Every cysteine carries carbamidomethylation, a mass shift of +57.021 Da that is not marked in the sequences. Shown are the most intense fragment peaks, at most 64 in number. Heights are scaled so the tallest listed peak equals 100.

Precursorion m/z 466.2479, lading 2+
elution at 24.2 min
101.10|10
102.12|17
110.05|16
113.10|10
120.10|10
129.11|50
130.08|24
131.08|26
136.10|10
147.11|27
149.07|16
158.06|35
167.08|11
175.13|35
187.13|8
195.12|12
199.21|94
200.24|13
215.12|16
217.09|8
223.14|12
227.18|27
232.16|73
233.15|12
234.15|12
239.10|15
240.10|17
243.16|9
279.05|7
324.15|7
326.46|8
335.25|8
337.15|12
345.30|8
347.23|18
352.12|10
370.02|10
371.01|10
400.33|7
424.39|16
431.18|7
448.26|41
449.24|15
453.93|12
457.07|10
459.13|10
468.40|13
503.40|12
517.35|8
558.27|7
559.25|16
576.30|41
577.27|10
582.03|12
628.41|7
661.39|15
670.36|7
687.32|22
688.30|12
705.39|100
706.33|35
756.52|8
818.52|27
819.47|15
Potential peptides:
* LLEQTDGR (secure)
Mods: none
Calculated monoisotopic mass: 930.4771 Da
Precursor mass error: +4.5 ppm
Intensity explained: 50%
Backbone bonds with an ion: 7 of 7
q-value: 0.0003
Taxon: Trypanosoma brucei
Peak labels:
101.10|10 "?"
102.12|17 "?"
110.05|16 "?"
113.10|10 "?"
120.10|10 "?"
129.11|50 "?"
130.08|24 "?"
131.08|26 "?"
136.10|10 "?"
147.11|27 "?"
149.07|16 "?"
158.06|35 "?"
167.08|11 "?"
175.13|35 "y1"
187.13|8 "?"
195.12|12 "?"
199.21|94 "a2"
200.24|13 "?"
215.12|16 "y2-NH3"
217.09|8 "?"
223.14|12 "?"
227.18|27 "b2"
232.16|73 "y2"
233.15|12 "?"
234.15|12 "?"
239.10|15 "?"
240.10|17 "?"
243.16|9 "?"
279.05|7 "?"
324.15|7 "?"
326.46|8 "?"
335.25|8 "?"
337.15|12 "?"
345.30|8 "?"
347.23|18 "y3"
352.12|10 "?"
370.02|10 "?"
371.01|10 "?"
400.33|7 "?"
424.39|16 "?"
431.18|7 "y4-NH3"
448.26|41 "y4"
449.24|15 "y4 iso1"
453.93|12 "?"
457.07|10 "?"
459.13|10 "?"
468.40|13 "?"
503.40|12 "?"
517.35|8 "?"
558.27|7 "y5-H2O"
559.25|16 "y5-NH3"
576.30|41 "y5"
577.27|10 "y5 iso1"
582.03|12 "?"
628.41|7 "?"
661.39|15 "?"
670.36|7 "?"
687.32|22 "y6-H2O"
688.30|12 "?"
705.39|100 "y6"
706.33|35 "y6 iso1"
756.52|8 "?"
818.52|27 "y7"
819.47|15 "y7 iso1"

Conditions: Origin (species): Trypanosoma brucei. The sample: strain: procyclic form 29-13; material: mitochondrial extract; extract: streptavidin pulldown of biotinylated proteins; genotype: RESC8-TurboID, RESC14 RNAi. The digestion used trypsin. Instrument: Orbitrap Fusion Lumos, HCD. Fragment m/z values are accurate only to about 0.5.